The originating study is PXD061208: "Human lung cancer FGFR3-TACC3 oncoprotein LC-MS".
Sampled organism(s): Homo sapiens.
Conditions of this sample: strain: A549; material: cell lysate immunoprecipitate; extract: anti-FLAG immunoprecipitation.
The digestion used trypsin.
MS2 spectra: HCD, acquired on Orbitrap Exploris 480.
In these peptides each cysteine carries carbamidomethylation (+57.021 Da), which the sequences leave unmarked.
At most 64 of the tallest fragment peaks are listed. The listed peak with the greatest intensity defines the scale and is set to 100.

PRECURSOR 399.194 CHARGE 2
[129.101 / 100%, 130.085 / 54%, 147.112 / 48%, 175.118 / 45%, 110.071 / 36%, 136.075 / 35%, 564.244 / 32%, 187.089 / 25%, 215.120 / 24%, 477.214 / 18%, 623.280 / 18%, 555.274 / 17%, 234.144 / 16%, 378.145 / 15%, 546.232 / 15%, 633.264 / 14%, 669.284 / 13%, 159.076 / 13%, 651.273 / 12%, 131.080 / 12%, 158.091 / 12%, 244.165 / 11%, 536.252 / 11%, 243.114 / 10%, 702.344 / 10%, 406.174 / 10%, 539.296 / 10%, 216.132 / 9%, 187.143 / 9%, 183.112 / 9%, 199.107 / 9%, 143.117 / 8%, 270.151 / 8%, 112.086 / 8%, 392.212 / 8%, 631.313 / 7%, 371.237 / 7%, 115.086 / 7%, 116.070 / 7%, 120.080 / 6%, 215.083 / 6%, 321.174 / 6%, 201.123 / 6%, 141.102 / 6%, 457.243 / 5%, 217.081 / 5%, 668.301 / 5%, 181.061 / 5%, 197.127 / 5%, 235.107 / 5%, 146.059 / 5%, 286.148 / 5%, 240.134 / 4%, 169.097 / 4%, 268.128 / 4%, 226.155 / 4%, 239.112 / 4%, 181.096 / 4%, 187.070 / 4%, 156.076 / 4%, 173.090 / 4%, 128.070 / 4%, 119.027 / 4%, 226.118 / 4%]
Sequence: NKM[Oxidation]SSSK
Certainty: weak, 45%
Not ruled out: SCTKSSK [very weak, 10%]
More than one peptide fits the precursor and some of the fragments.
Assigned peaks, taking the likeliest candidate: y1-H2O = 129.101; y1-NH3 = 130.085; y1 = 147.112; y2-H2O = 216.132; b2-NH3 = 226.118; y2 = 234.144; b4^2 = 239.112; y3 = 321.174; b4 = 477.214; a5 = 536.252; b5-H2O = 546.232; b5 = 564.244; a6 = 623.280; b6-H2O = 633.264; b6 = 651.273